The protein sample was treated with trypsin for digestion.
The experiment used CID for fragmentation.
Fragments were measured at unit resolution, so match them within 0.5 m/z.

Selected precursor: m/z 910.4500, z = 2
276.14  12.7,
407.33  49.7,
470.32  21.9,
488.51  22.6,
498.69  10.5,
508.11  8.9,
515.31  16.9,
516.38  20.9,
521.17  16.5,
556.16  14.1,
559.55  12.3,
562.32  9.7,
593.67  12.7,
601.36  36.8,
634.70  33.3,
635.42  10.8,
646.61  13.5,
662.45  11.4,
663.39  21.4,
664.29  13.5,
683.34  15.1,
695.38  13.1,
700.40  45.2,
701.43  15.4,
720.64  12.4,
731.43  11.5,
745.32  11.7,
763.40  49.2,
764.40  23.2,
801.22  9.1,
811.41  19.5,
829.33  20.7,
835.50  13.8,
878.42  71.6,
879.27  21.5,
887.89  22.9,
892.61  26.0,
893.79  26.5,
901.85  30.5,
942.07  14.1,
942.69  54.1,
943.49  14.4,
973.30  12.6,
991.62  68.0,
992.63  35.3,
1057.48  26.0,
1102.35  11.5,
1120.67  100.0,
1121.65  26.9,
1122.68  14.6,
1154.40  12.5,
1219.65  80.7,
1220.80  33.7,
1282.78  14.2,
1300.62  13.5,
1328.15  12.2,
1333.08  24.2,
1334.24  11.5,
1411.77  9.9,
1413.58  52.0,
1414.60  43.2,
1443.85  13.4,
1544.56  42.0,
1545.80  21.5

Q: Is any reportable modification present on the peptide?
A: No, none to report.

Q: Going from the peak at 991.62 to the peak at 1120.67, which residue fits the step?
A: The gap equals 129.05 and corresponds to glutamate (E), which has a residue mass of 129.04.

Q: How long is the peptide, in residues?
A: 15 residues in total.

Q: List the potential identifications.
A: MVEQIVELDENLMEK
How sure: 90%

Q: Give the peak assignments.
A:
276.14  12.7 y2,
407.33  49.7 y3,
470.32  21.9 b4-H2O,
488.51  22.6 b4,
498.69  10.5 ?,
508.11  8.9 ?,
515.31  16.9 ?,
516.38  20.9 ?,
521.17  16.5 ?,
556.16  14.1 ?,
559.55  12.3 ?,
562.32  9.7 ?,
593.67  12.7 ?,
601.36  36.8 b5,
634.70  33.3 ?,
635.42  10.8 ?,
646.61  13.5 ?,
662.45  11.4 ?,
663.39  21.4 ?,
664.29  13.5 ?,
683.34  15.1 b6-NH3,
695.38  13.1 ?,
700.40  45.2 b6,
701.43  15.4 b6+i,
720.64  12.4 ?,
731.43  11.5 ?,
745.32  11.7 y6-H2O,
763.40  49.2 y6,
764.40  23.2 y6+i,
801.22  9.1 ?,
811.41  19.5 b7-H2O,
829.33  20.7 b7,
835.50  13.8 ?,
878.42  71.6 y7,
879.27  21.5 y7+i,
887.89  22.9 ?,
892.61  26.0 ?,
893.79  26.5 ?,
901.85  30.5 prec-H2O(2+),
942.07  14.1 ?,
942.69  54.1 b8,
943.49  14.4 b8+i,
973.30  12.6 ?,
991.62  68.0 y8,
992.63  35.3 y8+i,
1057.48  26.0 b9,
1102.35  11.5 ?,
1120.67  100.0 y9,
1121.65  26.9 y9+i,
1122.68  14.6 ?,
1154.40  12.5 ?,
1219.65  80.7 y10,
1220.80  33.7 y10+i,
1282.78  14.2 b11-H2O,
1300.62  13.5 b11,
1328.15  12.2 ?,
1333.08  24.2 ?,
1334.24  11.5 ?,
1411.77  9.9 ?,
1413.58  52.0 b12,
1414.60  43.2 b12+i,
1443.85  13.4 y12-NH3,
1544.56  42.0 b13,
1545.80  21.5 ?

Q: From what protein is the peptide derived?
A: Elongation factor G (fusA, A0A1M5ZRX4, Butyrivibrio fibrisolvens), residues 227 to 241.

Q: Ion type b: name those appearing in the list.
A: b4, b5, b6, b7, b8, b9, b11, b12 and b13.

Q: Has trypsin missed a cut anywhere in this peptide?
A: The peptide contains none.

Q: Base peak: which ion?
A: The ion y9 accounts for m/z 1120.67: the last 9 residues (ELDENLMEK), charge 1+.